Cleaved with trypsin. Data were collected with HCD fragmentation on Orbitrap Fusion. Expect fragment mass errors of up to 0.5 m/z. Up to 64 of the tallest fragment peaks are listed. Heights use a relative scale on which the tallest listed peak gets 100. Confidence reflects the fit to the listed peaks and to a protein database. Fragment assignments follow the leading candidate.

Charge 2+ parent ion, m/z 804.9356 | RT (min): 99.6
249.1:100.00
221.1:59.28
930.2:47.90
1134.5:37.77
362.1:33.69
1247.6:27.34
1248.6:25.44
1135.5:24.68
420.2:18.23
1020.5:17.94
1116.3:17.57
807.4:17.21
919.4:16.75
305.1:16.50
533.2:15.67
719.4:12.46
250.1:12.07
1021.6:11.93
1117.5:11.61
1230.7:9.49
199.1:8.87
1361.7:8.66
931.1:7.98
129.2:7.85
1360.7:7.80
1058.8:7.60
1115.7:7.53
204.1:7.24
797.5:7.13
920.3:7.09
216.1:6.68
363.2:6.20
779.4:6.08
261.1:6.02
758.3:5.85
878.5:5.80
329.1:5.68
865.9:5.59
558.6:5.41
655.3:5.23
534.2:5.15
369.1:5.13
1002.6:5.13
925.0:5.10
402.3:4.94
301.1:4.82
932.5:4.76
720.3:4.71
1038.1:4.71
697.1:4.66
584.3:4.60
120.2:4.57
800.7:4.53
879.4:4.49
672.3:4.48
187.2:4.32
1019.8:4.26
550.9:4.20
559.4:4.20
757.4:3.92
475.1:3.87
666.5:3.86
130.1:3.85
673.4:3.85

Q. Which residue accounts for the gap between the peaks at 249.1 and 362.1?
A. Measured gap 113.0 versus residue mass 113.1: a match to leucine or isoleucine (L/I).

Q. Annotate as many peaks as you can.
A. 204.1 y2; 305.1 y3; 420.2 y4; 533.2 y5; 719.4 y6; 919.4 y8; 1020.5 y9; 1134.5 y10; 1247.6 y11; 1360.7 y12; 249.1 b2; 362.1 b3; 1002.6 y9-18; 1230.7 y11-17; 672.3 b6-18; 221.1 a2; 363.2 b3 13C; 534.2 y5 13C; 720.3 y6 13C; 920.3 y8 13C; 1021.6 y9 13C; 1135.5 y10 13C; 1248.6 y11 13C

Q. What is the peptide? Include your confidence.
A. TFILNTISWLDTGK
Confidence: very high, 99%
Other possibilities: none in contention